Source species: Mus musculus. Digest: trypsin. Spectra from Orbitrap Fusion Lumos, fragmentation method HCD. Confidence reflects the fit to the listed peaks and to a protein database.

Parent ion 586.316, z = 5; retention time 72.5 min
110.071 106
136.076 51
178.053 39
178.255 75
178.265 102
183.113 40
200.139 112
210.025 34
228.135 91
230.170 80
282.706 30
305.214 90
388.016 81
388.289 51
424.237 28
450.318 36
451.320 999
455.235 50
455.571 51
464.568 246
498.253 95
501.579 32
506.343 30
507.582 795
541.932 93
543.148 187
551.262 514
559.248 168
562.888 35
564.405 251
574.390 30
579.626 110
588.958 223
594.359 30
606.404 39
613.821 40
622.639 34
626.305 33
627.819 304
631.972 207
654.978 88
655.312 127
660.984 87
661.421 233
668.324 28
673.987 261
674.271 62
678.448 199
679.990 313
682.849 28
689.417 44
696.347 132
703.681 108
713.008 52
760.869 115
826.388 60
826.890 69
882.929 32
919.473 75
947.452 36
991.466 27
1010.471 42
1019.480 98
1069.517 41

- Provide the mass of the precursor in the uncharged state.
  By the relation M = (m/z − 1.00728) × 5, M is 2926.544 Da.

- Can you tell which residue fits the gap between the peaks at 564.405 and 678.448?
  Observed 114.043, residue mass 114.043, matched to asparagine (N).

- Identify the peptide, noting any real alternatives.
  {"(+304.21)-TREGN(+0.98)DLYHEMIESGVINLK(+304.21)": "85%", "something unlisted": "15%"}

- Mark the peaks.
  m/z 451.320: y1
m/z 507.582: b10^3+
m/z 551.262: b11^3+
m/z 679.990: b15^3+
m/z 627.819: b8^2+
m/z 564.405: y2
m/z 464.568: b9^3+
m/z 661.421: y3-NH3
m/z 588.958: b12^3+
m/z 631.972: b13^3+
m/z 678.448: y3
m/z 696.347: b9^2+
m/z 760.869: b10^2+
m/z 200.139: IN-CO internal
m/z 110.071: immonium H
m/z 1019.480: b15^2+
m/z 228.135: IN internal
m/z 305.214: whole tag
m/z 660.984: b14^3+
m/z 826.890: b11^2+ isotope
m/z 826.388: b11^2+
m/z 713.008: b16^3+
m/z 136.076: immonium Y
m/z 1010.471: b15-H2O^2+
m/z 947.452: b13^2+
m/z 882.929: b12^2+
m/z 282.706: y2^2+